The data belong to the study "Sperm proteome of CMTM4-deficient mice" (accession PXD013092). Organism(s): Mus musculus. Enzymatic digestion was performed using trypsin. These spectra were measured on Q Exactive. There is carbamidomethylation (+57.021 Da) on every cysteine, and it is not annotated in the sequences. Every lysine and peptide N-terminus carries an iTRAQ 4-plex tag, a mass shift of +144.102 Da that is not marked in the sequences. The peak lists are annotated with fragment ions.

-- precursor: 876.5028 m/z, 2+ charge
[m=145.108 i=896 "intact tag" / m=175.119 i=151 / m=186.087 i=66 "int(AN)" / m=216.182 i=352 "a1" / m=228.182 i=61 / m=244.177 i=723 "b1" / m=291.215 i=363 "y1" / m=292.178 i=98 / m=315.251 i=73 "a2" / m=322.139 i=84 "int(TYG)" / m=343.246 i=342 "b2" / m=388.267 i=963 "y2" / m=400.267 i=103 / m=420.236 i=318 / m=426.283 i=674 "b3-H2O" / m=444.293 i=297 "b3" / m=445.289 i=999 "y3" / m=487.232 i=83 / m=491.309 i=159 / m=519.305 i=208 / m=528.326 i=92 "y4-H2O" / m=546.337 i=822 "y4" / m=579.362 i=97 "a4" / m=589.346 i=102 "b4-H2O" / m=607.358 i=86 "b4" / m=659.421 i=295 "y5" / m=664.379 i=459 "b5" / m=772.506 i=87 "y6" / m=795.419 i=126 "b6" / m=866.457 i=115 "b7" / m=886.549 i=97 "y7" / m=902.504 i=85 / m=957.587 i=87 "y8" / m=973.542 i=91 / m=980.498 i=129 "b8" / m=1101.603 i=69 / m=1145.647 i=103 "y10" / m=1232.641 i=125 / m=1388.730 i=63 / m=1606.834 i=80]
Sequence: VVTYGMANLLTGPK, high
Formula: C74[13C]6H134N18[15N]2O21S | Monoisotopic mass: 1750.9895 Da | Error: +0.9 ppm | Protein: Synaptic vesicle membrane protein VAT-1 homolog (Vat1, Q62465) | Position in protein: 295-308 | Taxon: Mus musculus | Neutral mass: 1750.991 Da | Order not shown by the fragments: none